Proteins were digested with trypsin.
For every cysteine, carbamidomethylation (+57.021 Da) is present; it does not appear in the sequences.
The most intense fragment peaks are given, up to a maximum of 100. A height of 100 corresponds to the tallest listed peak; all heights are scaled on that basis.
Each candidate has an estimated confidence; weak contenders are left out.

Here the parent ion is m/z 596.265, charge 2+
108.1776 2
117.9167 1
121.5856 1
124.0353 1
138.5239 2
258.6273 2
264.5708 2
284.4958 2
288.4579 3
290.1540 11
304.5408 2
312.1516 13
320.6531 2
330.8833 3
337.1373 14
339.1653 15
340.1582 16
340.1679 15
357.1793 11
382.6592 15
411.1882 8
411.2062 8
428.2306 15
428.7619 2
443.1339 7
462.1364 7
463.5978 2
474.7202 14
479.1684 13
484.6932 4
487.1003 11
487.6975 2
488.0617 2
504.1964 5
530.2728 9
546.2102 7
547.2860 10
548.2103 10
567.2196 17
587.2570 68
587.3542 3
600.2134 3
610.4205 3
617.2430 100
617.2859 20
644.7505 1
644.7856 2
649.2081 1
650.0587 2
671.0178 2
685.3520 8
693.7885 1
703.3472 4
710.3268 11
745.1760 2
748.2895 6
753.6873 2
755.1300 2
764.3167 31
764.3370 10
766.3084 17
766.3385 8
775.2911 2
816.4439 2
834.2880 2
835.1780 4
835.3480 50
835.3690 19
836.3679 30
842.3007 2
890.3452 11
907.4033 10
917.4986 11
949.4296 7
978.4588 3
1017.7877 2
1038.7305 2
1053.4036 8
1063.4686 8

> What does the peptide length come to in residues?
A total of 9 residues.

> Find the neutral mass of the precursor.
Multiplying (m/z − 1.00728) by 2 gives a neutral mass of 1190.515 Da.

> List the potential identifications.
1. QDIAFAY[Phospho]QR (99%)

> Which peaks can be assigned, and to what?
546.2102 [y3], 617.2430 [y4], 764.3167 [y5], 382.6592 [y5++], 835.3480 [y6], 474.7202 [y7++], 1063.4686 [y8], 357.1793 [b3], 600.2134 [y4-NH3], 339.1653 [b3-H2O], 411.1882 [b4-NH3], 587.2570 [parent-H2O++], 443.1339 [int. AY[Phospho]Q]

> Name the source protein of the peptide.
Annexin A2 (ANXA2, P07355), residues 69 to 77.

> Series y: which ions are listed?
y3, y4, y5, y6, y7 and y8.

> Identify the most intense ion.
The ion y4 gives the peak at m/z 617.2430; it corresponds to the last 4 residues (AYQR), charge 1+.